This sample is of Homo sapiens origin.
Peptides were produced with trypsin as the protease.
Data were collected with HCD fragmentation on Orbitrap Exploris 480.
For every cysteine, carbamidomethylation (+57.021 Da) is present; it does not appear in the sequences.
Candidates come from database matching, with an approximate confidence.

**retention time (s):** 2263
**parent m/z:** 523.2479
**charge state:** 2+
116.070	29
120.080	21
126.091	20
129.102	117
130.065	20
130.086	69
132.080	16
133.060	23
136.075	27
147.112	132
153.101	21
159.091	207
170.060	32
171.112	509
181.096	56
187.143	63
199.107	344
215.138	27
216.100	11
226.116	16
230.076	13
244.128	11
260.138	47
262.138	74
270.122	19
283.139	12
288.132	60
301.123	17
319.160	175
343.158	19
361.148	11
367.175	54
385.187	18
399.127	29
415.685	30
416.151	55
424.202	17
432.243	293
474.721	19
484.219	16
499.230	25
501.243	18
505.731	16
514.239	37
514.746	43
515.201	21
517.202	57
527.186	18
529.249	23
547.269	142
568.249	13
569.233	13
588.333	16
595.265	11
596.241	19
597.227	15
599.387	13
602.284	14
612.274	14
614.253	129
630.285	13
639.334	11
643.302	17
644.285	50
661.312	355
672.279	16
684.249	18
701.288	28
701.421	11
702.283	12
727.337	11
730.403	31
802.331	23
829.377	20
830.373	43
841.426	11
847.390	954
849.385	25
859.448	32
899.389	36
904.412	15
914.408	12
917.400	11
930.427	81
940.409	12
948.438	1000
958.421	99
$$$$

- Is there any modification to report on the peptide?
  None.

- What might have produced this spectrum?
  PTWNDLGDK [very high, 99%]

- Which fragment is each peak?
  - y1-H2O, 129.102
- y1-NH3, 130.086
- y1, 147.112
- imm W, 159.091
- a2, 171.112
- b2-H2O, 181.096
- b2, 199.107
- internal ND, 230.076
- y2-H2O, 244.128
- internal TW-CO, 260.138
- y2, 262.138
- internal TW-H2O, 270.122
- internal TW, 288.132
- y3, 319.160
- internal NDL, 343.158
- b3-H2O, 367.175
- b3, 385.187
- y7-NH3++, 415.685
- internal WND, 416.151
- y7++, 424.202
- y4, 432.243
- y8++, 474.721
- b4, 499.230
- p-H2O++, 514.239
- p-H2O++ isotope, 514.746
- internal TWND, 517.202
- y5, 547.269
- b5-H2O, 596.241
- b5-NH3, 597.227
- b5, 614.253
- y6-H2O, 643.302
- y6-NH3, 644.285
- y6, 661.312
- b6, 727.337
- y7-H2O, 829.377
- y7, 847.390
- b8, 899.389
- y8-H2O, 930.427
- y8, 948.438

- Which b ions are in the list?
  b2, b3, b4, b5, b6 and b8.

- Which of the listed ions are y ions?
  y1, y2, y3, y4, y5, y6, y7 and y8.

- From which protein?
  Thioredoxin domain-containing protein 5 (TXNDC5, Q8NBS9), residues 97 to 105.